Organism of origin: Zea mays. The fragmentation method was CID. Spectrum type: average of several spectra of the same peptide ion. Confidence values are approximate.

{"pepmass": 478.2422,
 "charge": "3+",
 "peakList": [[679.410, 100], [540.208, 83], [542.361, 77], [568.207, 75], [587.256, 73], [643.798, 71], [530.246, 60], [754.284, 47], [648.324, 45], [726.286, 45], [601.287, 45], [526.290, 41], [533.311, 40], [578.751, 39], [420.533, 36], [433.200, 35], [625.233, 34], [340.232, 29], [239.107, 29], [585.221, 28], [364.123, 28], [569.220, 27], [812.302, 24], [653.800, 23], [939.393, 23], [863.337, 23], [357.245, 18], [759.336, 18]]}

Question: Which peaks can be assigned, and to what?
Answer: 357.245: y(3) +PLK; 542.361: y(5) +GK; 679.410: y(6) +H; 526.290: y(8)^2 +WW; 648.324: y(10)^2 +ED; 568.207: b(4); 754.284: b(5) +W; 587.256: b(9)^2; 643.798: b(10)^2 +L; 364.123: b(3)-H2O; 540.208: a(4); 726.286: a(5); 569.220: b(4) 13C

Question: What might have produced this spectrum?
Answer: HEDWWHGKPLK
Confidence: near certain, 99%

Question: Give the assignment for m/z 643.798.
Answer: mz=643.798; ion=b(10)^2; description=the first 10 residues (HEDWWHGKPL), charge 2+

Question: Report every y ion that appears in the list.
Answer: y3, y5, y6, y8 and y10.